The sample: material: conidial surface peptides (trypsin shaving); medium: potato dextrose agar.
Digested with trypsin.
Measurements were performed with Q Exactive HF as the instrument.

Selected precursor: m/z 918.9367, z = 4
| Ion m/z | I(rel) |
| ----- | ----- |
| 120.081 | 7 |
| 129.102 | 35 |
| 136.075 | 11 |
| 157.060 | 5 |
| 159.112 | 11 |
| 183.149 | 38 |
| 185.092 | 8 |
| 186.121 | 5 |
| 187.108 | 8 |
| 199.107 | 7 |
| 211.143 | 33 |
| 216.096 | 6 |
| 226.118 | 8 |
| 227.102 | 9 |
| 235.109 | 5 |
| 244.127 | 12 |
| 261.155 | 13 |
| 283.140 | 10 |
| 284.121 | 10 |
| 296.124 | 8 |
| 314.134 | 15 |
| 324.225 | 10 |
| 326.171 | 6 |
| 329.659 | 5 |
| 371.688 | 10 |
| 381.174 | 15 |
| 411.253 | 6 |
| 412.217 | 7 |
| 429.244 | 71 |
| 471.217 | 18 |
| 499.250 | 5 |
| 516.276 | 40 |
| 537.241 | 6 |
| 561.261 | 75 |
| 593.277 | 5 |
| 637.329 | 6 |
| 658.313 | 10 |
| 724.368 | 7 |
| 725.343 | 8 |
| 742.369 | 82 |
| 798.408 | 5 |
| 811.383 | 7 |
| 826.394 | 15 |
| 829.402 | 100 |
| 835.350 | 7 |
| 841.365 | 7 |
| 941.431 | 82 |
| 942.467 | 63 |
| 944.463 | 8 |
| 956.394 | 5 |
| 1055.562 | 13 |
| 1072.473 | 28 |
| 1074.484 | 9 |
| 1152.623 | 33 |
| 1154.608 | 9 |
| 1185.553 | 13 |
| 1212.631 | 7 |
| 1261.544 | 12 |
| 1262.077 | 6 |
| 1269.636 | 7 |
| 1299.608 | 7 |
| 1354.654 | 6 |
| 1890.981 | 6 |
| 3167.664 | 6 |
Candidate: SSRTEPPADMLNGDKSKDSSQSSDPLISPESPANK [0.90]
Modified residues: none
Protein match: Glycerol-3-phosphate dehydrogenase (ALT_8351, A0AAN4TEQ9)
Residues: 671-705
Precursor neutral mass: 3671.718 Da
Peak identities:
  829.402 y8
  742.369 y7
  941.431 b9
  561.261 b5
  429.244 y4
  516.276 y5
  183.149 int PL-CO
  129.102 y1-H2O
  1152.623 y11
  211.143 int PL
  1072.473 b10
  471.217 b9++
  826.394 b8
  381.174 int PPAD
  314.134 int SPE
  1055.562 y10
  261.155 y2
  1185.553 b11
  244.127 y2-NH3
  658.313 b6
  284.121 int PAD
  324.225 int PLI
  283.140 int PAN
  371.688 y7++
  227.102 int EP
  725.343 y7-NH3
  185.092 int SP
  296.124 int SPE-H2O
  1299.608 b12
  724.368 y7-H2O
  412.217 y4-NH3
  199.107 int EP-CO
  811.383 y8-H2O
  326.171 int DPL
  216.096 int SQ
  329.659 b6++
  157.060 b2-H2O
  499.250 y5-NH3
  798.408 a8
  593.277 b11++